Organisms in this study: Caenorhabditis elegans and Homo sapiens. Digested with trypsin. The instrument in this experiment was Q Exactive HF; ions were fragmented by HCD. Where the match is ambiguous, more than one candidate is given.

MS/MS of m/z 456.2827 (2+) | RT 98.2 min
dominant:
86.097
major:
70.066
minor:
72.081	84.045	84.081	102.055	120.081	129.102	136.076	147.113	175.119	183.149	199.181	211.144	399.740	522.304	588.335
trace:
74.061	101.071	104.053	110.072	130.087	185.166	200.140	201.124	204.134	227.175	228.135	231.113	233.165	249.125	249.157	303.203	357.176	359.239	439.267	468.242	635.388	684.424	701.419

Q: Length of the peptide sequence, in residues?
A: 9 amino acid residues.

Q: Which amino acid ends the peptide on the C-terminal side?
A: Lysine, symbol K.

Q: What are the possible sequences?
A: LPLGDIVGK, confident, 99%

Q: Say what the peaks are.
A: 86.097 (immonium L/I) | 70.066 (immonium P) | 183.149 (a2) | 72.081 (immonium V) | 211.144 (b2) | 399.740 (y8^2) | 129.102 (y1-H2O) | 147.113 (y1) | 84.081 (immonium K-NH3) | 588.335 (y6) | 204.134 (y2) | 701.419 (y7) | 130.087 (y1-NH3) | 303.203 (y3)

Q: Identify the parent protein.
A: Neuroligin-like protein glit-1 (glit-1, Q20826, Caenorhabditis elegans), residues 59 to 67.

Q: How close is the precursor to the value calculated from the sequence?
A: Calculated m/z: 456.2817; error: +2.3 ppm.